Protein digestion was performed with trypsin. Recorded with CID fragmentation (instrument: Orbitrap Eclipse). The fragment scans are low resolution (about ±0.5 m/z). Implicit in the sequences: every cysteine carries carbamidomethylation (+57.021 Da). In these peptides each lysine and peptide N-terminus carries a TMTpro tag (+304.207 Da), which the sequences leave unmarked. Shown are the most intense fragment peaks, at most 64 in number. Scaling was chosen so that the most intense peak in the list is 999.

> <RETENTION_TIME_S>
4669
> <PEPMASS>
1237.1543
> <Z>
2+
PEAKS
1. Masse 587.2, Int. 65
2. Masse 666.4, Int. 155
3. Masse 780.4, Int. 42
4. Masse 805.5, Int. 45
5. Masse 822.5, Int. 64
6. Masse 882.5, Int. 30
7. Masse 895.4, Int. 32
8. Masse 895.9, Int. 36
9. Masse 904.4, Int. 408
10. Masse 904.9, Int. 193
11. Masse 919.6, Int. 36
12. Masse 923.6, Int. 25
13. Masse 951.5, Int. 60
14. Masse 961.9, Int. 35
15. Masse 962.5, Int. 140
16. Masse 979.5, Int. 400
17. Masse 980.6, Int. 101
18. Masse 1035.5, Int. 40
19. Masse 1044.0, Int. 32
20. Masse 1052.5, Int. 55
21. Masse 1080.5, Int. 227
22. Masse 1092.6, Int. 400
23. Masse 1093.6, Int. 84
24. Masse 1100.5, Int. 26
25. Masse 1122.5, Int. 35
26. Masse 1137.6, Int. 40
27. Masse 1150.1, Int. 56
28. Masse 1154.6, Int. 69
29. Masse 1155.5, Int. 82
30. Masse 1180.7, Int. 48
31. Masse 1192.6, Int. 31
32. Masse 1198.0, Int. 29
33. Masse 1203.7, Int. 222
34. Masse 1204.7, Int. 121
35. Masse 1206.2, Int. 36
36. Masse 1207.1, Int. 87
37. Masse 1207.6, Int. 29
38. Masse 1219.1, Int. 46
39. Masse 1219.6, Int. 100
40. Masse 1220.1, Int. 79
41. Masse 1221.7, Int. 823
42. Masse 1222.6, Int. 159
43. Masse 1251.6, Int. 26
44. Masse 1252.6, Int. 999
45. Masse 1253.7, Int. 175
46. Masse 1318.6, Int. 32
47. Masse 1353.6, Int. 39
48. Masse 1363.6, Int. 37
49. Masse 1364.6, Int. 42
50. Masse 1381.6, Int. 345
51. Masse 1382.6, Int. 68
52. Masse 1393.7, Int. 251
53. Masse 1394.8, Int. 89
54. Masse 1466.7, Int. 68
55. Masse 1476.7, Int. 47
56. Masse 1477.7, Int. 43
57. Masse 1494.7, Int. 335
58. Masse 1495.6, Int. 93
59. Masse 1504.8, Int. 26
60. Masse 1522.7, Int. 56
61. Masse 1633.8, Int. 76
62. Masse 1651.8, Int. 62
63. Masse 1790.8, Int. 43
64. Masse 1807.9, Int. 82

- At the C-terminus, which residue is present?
  Arginine, i.e. R.

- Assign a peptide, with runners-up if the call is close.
  VFDREEGDELPPGVNQLVR
Confidence: 0.99
Next best: -

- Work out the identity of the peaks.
  b(8)+ = 1252.6, y(11)+ = 1221.7, y(16)++ = 904.4, y(9)+ = 979.5, y(10)+ = 1092.6, b(9)+ = 1381.6, b(10)+ = 1494.7, y(13)+ = 1393.7, b(6)+ = 1080.5, y(11)-H2O+ = 1203.7, b(8)+ M+1 = 1253.7, y(11)+ M+1 = 1222.6, b(3)+ = 666.4, y(9)-NH3+ = 962.5, y(9)+ M+1 = 980.6, b(10)+ M+1 = 1495.6, y(13)+ M+1 = 1394.8, y(10)+ M+1 = 1093.6, y(16)+ = 1807.9, y(15)-H2O+ = 1633.8, b(9)+ M+1 = 1382.6, a(10)+ = 1466.7, b(4)+ = 822.5, y(15)+ = 1651.8, b(5)+ = 951.5, y(14)+ = 1522.7, a(6)+ = 1052.5, b(10)-H2O+ = 1476.7, b(4)-NH3+ = 805.5, b(9)-NH3+ = 1364.6, b(7)+ = 1137.6, a(9)+ = 1353.6, b(9)-H2O+ = 1363.6, y(17)++ = 961.9, y(12)-H2O+ = 1318.6, y(8)+ = 882.5, y(14)-H2O+ = 1504.8

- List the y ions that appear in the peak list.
  y8, y9, y10, y11, y13, y14, y15, y16 and y17.

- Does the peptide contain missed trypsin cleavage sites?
  n = 1; after R4.

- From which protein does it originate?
  DNA-directed RNA polymerase subunit beta (rpoB, A0A291QE99), residues 838 to 856.

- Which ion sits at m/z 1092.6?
  You are looking at y(10)+ at m/z 1092.6, which corresponds to the last 10 residues (LPPGVNQLVR), charge 1+.